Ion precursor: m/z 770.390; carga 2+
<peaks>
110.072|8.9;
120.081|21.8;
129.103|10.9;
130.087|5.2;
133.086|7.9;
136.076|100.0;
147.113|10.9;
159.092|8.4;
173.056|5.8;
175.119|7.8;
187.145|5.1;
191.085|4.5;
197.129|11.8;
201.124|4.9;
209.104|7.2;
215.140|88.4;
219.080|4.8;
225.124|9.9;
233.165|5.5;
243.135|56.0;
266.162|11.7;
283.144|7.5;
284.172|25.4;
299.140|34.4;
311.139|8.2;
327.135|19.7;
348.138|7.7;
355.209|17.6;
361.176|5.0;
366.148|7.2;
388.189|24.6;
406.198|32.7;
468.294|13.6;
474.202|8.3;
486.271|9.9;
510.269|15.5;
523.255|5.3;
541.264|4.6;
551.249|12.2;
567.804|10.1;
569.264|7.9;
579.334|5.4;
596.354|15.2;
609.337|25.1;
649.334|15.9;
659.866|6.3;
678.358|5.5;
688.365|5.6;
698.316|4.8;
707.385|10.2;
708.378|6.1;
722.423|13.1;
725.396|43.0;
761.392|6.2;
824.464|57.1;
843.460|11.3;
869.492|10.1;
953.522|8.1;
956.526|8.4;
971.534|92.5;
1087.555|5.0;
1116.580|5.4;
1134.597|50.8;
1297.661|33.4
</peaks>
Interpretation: EIYYFVEQLAHK
ID confidence: high, 99%
Elemental formula: C74H106N16O20; Monoisotopic mass: 1538.7769 Da; Precursor neutral mass: 1538.765 Da; Order not fixed by the main ion series: E1-I2
Peak assignments: H immonium = 110.07, F immonium = 120.08, y1-H2O = 129.10, y1-NH3 = 130.09, Y immonium = 136.08, y1 = 147.11, AH internal = 209.10, a2 = 215.14, b2-H2O = 225.12, b2 = 243.14, y2-H2O = 266.16, YF-CO internal = 283.14, y2 = 284.17, YY-CO internal = 299.14, YF internal = 311.14, YY internal = 327.14, y3 = 355.21, b3-H2O = 388.19, b3 = 406.20, y4 = 468.29, YYF internal = 474.20, y8^2+ = 486.27, a4 = 541.26, b4-H2O = 551.25, y9^2+ = 567.80, b4 = 569.26, y5 = 596.35, y10^2+ = 649.33, b5-H2O = 698.32, y6-H2O = 707.39, y6 = 725.40, p-H2O^2+ = 761.39, y7 = 824.46, y8-H2O = 953.52, y8 = 971.53, y9-H2O = 1116.58, y9 = 1134.60, y10 = 1297.66

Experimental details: Sample: Homo sapiens. Dissociation method: HCD.